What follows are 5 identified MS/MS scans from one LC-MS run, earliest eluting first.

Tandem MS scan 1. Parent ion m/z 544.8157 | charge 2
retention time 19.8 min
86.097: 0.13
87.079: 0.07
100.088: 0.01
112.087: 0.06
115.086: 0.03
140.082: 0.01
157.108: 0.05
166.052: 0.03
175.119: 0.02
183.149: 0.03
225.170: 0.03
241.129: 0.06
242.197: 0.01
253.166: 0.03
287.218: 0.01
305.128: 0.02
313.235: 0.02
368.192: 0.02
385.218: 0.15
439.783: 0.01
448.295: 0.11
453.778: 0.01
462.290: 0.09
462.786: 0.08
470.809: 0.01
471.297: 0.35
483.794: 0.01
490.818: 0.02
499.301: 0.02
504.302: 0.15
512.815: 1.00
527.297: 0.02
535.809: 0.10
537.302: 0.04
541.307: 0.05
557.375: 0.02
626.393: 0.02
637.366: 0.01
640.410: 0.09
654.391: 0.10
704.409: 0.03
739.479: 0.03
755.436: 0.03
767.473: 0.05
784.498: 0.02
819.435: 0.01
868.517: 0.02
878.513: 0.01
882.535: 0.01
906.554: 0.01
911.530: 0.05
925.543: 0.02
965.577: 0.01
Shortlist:
1) RIDGVLIRM(ox) (0.99)
Formula: C46H85N15O13S
Monoisotopic mass: 1087.6172 Da
Precursor error: -0.3 ppm
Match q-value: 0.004
Protein: TIP41-like protein (TIPRL, O75663)
Residues: 188-196
Peak assignments: 166.052 is y1, 704.409 is y6, 819.435 is y7, 385.218 is b3, 541.307 is b5, 654.391 is b6, 767.473 is b7, 462.290 is b8++, 305.128 is y2-NH3, 640.410 is y6-CH4SO, 755.436 is y7-CH4SO, 868.517 is y8-CH4SO, 253.166 is b2-NH3, 368.192 is b3-NH3, 637.366 is b6-NH3, 906.554 is b8-NH3, 453.778 is b8-NH3++, 242.197 is a2, 626.393 is a6, 739.479 is a7, 512.815 is precursor-CH4SO++, 535.809 is precursor-H2O++, 86.097 is imm(L/I), 112.087 is imm(R-NH3)

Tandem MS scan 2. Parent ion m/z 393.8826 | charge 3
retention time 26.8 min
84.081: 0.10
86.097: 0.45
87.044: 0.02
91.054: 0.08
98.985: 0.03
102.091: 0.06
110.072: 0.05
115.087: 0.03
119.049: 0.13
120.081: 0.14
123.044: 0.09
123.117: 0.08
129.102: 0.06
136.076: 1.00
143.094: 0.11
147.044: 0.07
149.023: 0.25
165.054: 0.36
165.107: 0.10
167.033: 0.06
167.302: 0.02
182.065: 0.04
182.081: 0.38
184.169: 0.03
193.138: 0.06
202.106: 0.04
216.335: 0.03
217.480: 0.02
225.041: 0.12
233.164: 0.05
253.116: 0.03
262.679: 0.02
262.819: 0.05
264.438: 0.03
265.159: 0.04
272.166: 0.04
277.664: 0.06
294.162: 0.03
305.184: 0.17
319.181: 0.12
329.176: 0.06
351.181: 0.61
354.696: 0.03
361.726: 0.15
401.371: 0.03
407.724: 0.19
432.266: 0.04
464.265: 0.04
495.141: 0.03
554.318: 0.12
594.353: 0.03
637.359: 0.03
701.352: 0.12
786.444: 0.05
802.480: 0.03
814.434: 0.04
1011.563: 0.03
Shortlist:
1) FLRHM(ox)ILAY (0.99)
Formula: C56H86N14O12S
Monoisotopic mass: 1178.6270 Da
Precursor error: -0.9 ppm
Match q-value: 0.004
Protein: Anaphase-promoting complex subunit 5 (ANAPC5, Q9UJX4)
Residues: 135-143
Peak assignments: 182.081 is y1, 253.116 is y2, 554.318 is b4, 277.664 is b4++, 701.352 is b5, 351.181 is b5++, 814.434 is b6, 407.724 is b6++, 464.265 is b7++, 637.359 is b5-CH4SO, 233.164 is a2, 786.444 is a6, 86.097 is imm(L/I), 110.072 is imm(H), 120.081 is imm(F), 136.076 is imm(Y)

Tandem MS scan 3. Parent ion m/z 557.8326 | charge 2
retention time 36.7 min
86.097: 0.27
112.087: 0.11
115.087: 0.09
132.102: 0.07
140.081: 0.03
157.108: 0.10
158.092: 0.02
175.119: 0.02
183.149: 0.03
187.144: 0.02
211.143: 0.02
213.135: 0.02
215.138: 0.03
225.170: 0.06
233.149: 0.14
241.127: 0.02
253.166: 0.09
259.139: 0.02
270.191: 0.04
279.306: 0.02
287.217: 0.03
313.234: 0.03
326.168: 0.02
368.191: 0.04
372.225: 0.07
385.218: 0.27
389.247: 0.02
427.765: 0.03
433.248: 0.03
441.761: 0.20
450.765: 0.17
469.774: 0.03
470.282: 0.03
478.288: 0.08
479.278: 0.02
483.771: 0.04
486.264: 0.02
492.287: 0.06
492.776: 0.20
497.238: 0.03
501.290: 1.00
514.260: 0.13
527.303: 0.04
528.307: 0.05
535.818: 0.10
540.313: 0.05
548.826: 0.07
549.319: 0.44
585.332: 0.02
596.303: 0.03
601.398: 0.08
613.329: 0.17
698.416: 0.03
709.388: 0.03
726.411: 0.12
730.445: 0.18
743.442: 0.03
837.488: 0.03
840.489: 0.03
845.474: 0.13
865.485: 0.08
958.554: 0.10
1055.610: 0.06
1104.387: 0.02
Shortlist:
1) RLDEVLRTL (0.99)
Formula: C48H87N15O15
Monoisotopic mass: 1113.6506 Da
Precursor error: +0.0 ppm
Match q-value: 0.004
Protein: Signal transducer and activator of transcription 6 (STAT6, P42226)
Residues: 260-268
Peak assignments: 132.102 is y1, 233.149 is y2, 389.247 is y3, 601.398 is y5, 730.445 is y6, 845.474 is y7, 958.554 is y8, 270.191 is b2, 385.218 is b3, 514.260 is b4, 613.329 is b5, 726.411 is b6, 441.761 is b7++, 492.287 is b8++, 215.138 is y2-H2O, 372.225 is y3-NH3, 253.166 is b2-NH3, 368.191 is b3-NH3, 497.238 is b4-NH3, 596.303 is b5-NH3, 709.388 is b6-NH3, 865.485 is b7-NH3, 433.248 is b7-NH3++, 483.771 is b8-NH3++, 486.264 is a4, 585.332 is a5, 698.416 is a6, 548.826 is precursor-H2O++, 549.319 is precursor-NH3++, 86.097 is imm(L/I), 112.087 is imm(R-NH3)

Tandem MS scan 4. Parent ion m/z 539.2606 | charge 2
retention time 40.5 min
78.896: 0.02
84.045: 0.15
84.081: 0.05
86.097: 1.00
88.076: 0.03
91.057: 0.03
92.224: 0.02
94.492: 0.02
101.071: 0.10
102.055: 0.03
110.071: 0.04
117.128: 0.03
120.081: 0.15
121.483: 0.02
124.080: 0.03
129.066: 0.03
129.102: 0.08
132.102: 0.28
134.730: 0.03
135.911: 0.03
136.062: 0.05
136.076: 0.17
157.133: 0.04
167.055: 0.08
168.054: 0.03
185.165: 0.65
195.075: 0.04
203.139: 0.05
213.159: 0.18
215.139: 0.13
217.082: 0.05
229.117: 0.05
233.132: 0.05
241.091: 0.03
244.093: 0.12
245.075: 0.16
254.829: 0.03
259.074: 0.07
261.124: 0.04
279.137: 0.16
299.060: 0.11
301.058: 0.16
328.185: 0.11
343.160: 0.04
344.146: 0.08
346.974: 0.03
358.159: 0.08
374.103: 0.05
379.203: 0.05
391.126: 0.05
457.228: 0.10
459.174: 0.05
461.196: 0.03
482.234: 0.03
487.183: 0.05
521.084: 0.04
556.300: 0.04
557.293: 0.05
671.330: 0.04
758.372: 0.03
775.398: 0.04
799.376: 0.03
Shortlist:
1) VLDEVDQM(ox)L (0.99)
Formula: C45H76N10O18S
Monoisotopic mass: 1076.5060 Da
Precursor error: +0.6 ppm
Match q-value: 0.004
Peak assignments: 132.102 is y1, 279.137 is y2, 213.159 is b2, 328.185 is b3, 457.228 is b4, 556.300 is b5, 671.330 is b6, 799.376 is b7, 215.139 is y2-CH4SO, 261.124 is y2-H2O, 557.293 is y5-CH4SO, 185.165 is a2, 217.082 is int DE-CO, 229.117 is int LD, 244.093 is int DQ, 245.075 is int DE, 343.160 is int VDQ, 344.146 is int DEV, 358.159 is int LDE, 391.126 is int DQM(ox), 459.174 is int DEVD, 84.045 is imm(E-H2O), 86.097 is imm(L/I), 101.071 is imm(Q), 102.055 is imm(E)

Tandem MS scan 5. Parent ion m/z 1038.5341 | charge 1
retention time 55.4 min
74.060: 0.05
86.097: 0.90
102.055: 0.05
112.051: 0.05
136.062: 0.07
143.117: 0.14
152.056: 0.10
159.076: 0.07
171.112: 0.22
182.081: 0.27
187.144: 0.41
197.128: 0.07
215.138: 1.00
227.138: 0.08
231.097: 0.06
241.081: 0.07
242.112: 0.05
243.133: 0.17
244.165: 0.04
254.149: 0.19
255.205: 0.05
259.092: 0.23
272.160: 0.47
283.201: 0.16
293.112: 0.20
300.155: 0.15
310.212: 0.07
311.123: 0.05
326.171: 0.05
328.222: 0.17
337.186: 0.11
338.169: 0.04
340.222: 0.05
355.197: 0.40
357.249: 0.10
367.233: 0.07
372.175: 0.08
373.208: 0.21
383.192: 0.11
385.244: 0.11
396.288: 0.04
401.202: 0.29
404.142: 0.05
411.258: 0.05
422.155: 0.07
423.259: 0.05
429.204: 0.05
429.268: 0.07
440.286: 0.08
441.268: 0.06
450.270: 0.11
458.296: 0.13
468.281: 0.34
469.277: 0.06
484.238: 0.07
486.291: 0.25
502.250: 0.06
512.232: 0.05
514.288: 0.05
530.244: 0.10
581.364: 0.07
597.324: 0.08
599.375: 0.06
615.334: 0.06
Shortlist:
1) TLITGLEEY (0.99)
Formula: C47H75N9O17
Monoisotopic mass: 1037.5281 Da
Precursor error: -1.2 ppm
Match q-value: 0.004
Protein: Large proline-rich protein BAG6 (BAG6, P46379)
Residues: 810-818
Peak assignments: 182.081 is y1, 311.123 is y2, 215.138 is b2, 328.222 is b3, 429.268 is b4, 486.291 is b5, 599.375 is b6, 293.112 is y2-H2O, 422.155 is y3-H2O, 411.258 is b4-H2O, 468.281 is b5-H2O, 581.364 is b6-H2O, 74.060 is a1, 187.144 is a2, 458.296 is a5, 254.149 is int ITG-H2O, 272.160 is int ITG, 300.155 is int GLE, 372.175 is int LEE, 385.244 is int LITG, 401.202 is int TGLE, 86.097 is imm(L/I), 102.055 is imm(E)

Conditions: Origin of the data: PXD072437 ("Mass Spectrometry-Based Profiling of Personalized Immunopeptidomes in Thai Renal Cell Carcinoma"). The sample was obtained from Homo sapiens. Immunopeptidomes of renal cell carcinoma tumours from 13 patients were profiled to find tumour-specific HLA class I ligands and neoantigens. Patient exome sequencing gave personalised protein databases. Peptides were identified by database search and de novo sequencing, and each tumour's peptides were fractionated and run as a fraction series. Experimental condition: material: kidney tumour tissue; clinical group: renal cell carcinoma; extract: HLA class I immunopeptides (W6/32 immunoprecipitation); fraction: 5. Take into account that no protease digestion was applied to these peptides. For these measurements the instrument was Q Exactive HF.